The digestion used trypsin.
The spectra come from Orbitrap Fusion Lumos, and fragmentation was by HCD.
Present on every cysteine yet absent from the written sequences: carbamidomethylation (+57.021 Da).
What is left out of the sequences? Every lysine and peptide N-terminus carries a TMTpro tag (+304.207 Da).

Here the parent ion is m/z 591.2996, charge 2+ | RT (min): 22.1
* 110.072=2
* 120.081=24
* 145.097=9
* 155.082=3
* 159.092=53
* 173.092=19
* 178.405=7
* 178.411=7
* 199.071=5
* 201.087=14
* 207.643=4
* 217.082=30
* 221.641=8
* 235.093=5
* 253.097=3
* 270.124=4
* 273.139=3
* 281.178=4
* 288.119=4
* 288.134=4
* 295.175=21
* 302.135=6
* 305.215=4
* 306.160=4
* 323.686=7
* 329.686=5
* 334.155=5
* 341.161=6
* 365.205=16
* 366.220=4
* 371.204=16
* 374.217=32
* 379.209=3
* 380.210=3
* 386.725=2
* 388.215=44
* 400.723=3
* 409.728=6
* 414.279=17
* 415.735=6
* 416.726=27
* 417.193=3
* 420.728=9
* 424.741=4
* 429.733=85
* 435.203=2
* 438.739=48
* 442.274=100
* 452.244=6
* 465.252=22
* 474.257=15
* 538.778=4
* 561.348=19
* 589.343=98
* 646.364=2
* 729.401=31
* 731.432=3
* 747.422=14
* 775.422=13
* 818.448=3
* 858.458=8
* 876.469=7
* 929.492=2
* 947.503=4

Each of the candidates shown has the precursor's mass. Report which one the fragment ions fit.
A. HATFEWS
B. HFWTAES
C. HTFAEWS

B

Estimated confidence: near certain, 98%
Ion assignments:
* 110.072 = imm(H)
* 120.081 = imm(F)
* 145.097 = TA-28 internal
* 155.082 = TA-18 internal
* 159.092 = imm(W)
* 173.092 = TA internal
* 201.087 = AE internal
* 217.082 = y2-18
* 235.093 = y2
* 270.124 = WT-18 internal
* 288.119 = y3-18
* 288.134 = WT internal
* 302.135 = TAE internal
* 305.215 = whole tag
* 306.160 = FW-28 internal
* 334.155 = FW internal
* 414.279 = a1
* 417.193 = FWT-18 internal
* 429.733 = b4-18^2
* 435.203 = FWT internal
* 438.739 = b4^2
* 442.274 = b1
* 465.252 = b5-18^2
* 474.257 = b5^2
* 538.778 = b6^2
* 561.348 = a2
* 589.343 = b2
* 747.422 = a3
* 775.422 = b3
* 858.458 = b4-18
* 876.469 = b4
* 929.492 = b5-18
* 947.503 = b5